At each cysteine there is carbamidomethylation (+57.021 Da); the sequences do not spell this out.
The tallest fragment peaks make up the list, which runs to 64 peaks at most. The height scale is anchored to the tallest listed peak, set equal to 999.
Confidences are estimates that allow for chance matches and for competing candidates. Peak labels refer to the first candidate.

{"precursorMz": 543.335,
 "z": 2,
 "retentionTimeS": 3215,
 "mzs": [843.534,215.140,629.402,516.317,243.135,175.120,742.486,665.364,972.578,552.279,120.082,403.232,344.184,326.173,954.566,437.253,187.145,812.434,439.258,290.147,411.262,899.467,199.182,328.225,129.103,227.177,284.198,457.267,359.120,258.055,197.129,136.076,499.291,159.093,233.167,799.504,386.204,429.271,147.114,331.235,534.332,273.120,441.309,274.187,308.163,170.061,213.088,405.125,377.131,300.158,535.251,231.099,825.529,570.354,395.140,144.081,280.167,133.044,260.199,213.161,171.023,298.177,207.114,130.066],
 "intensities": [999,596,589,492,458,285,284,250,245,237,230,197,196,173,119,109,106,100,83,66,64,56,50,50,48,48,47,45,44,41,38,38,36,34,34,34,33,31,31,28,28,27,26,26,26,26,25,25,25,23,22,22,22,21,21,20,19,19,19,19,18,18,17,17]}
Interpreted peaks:
- 175.120: y(1)+
- 290.147: y(2)+
- 403.232: y(3)+
- 516.317: y(4)+
- 629.402: y(5)+
- 742.486: y(6)+
- 843.534: y(7)+
- 972.578: y(8)+
- 243.135: b(2)+
- 344.184: b(3)+
- 457.267: b(4)+
- 570.354: b(5)+
- 273.120: y(2)-NH3+
- 386.204: y(3)-NH3+
- 499.291: y(4)-NH3+
- 825.529: y(7)-H2O+
- 954.566: y(8)-H2O+
- 326.173: b(3)-H2O+
- 439.258: b(4)-H2O+
- 215.140: a(2)+
- 429.271: a(4)+
- 534.332: prec-H2O++
- 199.182: internal LI-CO
- 213.088: internal ET-H2O
- 227.177: internal LI
- 231.099: internal ET
- 328.225: internal TLI
- 441.309: internal TLIL
Possible identities:
#1 IETLILLDR (prob. 0.99)
Modifications: none
Monoisotopic mass: 1084.6492 Da
Share of listed intensity explained: 73%
Cleavages seen: 8 of 8
Organism: Homo sapiens
Stretches of unproven order: none

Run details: Derived from Homo sapiens. Precursor fragmentation: HCD.